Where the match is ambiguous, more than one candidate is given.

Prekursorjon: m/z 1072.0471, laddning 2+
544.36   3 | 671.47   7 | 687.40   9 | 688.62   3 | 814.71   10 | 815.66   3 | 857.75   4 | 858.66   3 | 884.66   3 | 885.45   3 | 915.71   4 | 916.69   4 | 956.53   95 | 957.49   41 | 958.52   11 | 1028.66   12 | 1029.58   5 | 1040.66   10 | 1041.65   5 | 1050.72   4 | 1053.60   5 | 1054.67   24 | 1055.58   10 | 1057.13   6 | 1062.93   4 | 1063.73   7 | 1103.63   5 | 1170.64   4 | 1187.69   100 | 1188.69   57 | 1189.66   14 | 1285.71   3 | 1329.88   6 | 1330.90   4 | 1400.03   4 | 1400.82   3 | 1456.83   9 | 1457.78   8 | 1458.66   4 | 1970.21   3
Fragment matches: 814.71 = y7+, 1040.66 = y9+, 1187.69 = y10+, 1456.83 = y13+, 1028.66 = y19++, 687.40 = b7+, 956.53 = b10+, 1103.63 = b11+, 1329.88 = b13+, 1457.78 = b14+, 1170.64 = y10-NH3+, 1285.71 = y11-NH3+, 815.66 = y7+ isotope, 957.49 = b10+ isotope, 1041.65 = y9+ isotope, 1188.69 = y10+ isotope, 1330.90 = b13+ isotope, 1458.66 = b14+ isotope
Shortlist:
- SMAALGRGPDFPEQAQQLAR	very likely
PTMs: none | Molecular formula: C91H147N29O29S | Theoretical neutral mass: 2142.0640 Da | Mass error: +7.3 ppm | Bond coverage: 6 of 19 | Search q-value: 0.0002 | Precursor neutral mass: 2142.080 Da | Order not shown by the fragments: M2-R7, G8-D10, P12-E13, A15-R20

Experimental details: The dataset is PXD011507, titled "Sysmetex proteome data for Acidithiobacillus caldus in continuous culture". Sample from Acidithiobacillus caldus. Sample details: strain: DSM 8584; genome: GCF_000175575.2; setting: axenic continuous culture, 38 °C; medium: Mackintosh basal salt medium with 5 mM potassium tetrathionate, pH 2.0. The proteins were cleaved with trypsin. Run on LTQ Orbitrap Elite, fragmented with CID. MS2 resolution: low (0.5 m/z tolerance).